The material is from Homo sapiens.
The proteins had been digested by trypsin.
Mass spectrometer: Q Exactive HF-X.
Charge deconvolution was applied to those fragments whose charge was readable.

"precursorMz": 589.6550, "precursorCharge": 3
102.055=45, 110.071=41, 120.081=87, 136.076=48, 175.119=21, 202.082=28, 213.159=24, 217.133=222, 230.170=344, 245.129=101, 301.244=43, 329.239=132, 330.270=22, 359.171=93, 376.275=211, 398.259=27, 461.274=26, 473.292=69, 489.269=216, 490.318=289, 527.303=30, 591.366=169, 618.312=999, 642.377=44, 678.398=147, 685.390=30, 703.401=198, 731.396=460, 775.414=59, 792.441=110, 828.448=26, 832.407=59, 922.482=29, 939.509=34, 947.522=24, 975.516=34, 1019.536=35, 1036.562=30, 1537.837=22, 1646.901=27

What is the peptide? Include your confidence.
[+229.1629]-VC[+57.0215]EIPFNSTNK[+229.1629], very strong

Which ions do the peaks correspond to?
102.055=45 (Imm-E), 110.071=41 (?), 120.081=87 (Imm-F), 136.076=48 (?), 175.119=21 (?), 202.082=28 (internal NS), 213.159=24 (?), 217.133=222 (internal PF-CO), 230.170=344 (intact tag), 245.129=101 (internal PF), 301.244=43 (a1), 329.239=132 (b1), 330.270=22 (?), 359.171=93 (internal PFN), 376.275=211 (y1), 398.259=27 (?), 461.274=26 (a2), 473.292=69 (y2-NH3), 489.269=216 (b2), 490.318=289 (y2), 527.303=30 (?), 591.366=169 (y3), 618.312=999 (b3), 642.377=44 (?), 678.398=147 (y4), 685.390=30 (?), 703.401=198 (a4), 731.396=460 (b4), 775.414=59 (y5-NH3), 792.441=110 (y5), 828.448=26 (b5), 832.407=59 (?), 922.482=29 (y6-NH3), 939.509=34 (y6), 947.522=24 (a6), 975.516=34 (b6), 1019.536=35 (y7-NH3), 1036.562=30 (y7), 1537.837=22 (?), 1646.901=27 (?)

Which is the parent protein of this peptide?
Potassium-transporting ATPase alpha chain 1 (ATP4A, P20648), residues 488 to 498.

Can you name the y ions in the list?
y1, y2, y3, y4, y5, y6 and y7.

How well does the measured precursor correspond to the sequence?
The m/z calculates to 589.6552, so the error is -0.4 ppm.

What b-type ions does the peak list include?
b1, b2, b3, b4, b5 and b6.